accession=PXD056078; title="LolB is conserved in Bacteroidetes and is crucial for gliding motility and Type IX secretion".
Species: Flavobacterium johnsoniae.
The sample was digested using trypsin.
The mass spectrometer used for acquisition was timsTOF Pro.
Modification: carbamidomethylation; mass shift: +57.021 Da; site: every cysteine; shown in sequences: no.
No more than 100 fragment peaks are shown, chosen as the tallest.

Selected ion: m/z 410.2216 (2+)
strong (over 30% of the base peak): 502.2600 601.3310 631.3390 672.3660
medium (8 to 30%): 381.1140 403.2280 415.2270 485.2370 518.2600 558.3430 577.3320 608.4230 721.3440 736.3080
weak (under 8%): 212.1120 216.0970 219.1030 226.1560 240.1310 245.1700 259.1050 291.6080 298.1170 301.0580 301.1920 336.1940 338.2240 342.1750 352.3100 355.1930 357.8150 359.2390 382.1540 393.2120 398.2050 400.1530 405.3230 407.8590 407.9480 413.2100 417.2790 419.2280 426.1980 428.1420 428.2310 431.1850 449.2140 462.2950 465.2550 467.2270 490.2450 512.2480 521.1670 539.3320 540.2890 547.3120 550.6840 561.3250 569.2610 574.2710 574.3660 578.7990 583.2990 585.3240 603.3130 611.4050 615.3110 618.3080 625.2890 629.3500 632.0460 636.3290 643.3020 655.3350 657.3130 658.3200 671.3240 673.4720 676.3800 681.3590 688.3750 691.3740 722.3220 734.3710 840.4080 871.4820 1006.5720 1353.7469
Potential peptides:
#1 FAVSNGPK - confident
Precursor mass error: -0.0 ppm
Matched intensity: 43%
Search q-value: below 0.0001
Protein's organism: Flavobacterium johnsoniae
Peaks accounted for:
mz,ion
226.1560,y2-H2O
259.1050,internal SNG
301.1920,y3
398.2050,y4-NH3
415.2270,y4
485.2370,y5-NH3
502.2600,y5
601.3310,y6
655.3350,y7-NH3
672.3660,y7